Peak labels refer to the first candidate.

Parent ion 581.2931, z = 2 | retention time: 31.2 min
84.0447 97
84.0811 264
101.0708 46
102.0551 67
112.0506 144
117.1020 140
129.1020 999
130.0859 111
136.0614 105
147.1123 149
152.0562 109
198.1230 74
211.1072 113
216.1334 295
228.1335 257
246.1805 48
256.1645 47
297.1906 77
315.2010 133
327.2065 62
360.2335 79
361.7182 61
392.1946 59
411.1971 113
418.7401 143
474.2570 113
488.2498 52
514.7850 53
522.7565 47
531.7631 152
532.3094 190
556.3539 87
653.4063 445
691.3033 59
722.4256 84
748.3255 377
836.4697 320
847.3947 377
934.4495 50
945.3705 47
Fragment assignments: 147.1123 -> y1 +K; 360.2335 -> y3 +GR; 556.3539 -> y5 +PV; 653.4063 -> y6 +P; 327.2065 -> y6 2+; 934.4495 -> y8 +NS(+79.97); 228.1335 -> b2 +VQ; 129.1020 -> y1-H2O; 130.0859 -> y1-NH3; 722.4256 -> y7-H3PO4; 361.7182 -> y7-H3PO4 2+; 836.4697 -> y8-H3PO4; 418.7401 -> y8-H3PO4 2+; 211.1072 -> b2-NH3; 411.1971 -> b4-H3PO4; 84.0447 -> immonium Q-NH3; 84.0811 -> immonium K-NH3; 101.0708 -> immonium Q
Candidates:
- VQNS(+79.97)PPVGRK, secure, 99%
Formula: C46H81N16O17P
Theoretical neutral mass: 1160.5703 Da
Precursor error: +1.1 ppm
Explained intensity: 56%
Bond coverage: 5 of 9
Protein's organism: Rattus norvegicus
Precursor neutral mass: 1160.572 Da
Order taken from the database: V1-Q2, N3-S4, P6-V7, G8-R9

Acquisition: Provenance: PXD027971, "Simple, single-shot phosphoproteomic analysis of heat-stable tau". The study's record names Macaca mulatta and Rattus norvegicus. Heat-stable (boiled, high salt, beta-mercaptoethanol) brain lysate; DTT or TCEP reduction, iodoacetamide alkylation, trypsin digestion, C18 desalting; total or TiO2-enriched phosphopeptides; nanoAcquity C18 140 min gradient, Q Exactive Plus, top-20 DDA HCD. The protein sample was treated with trypsin for digestion.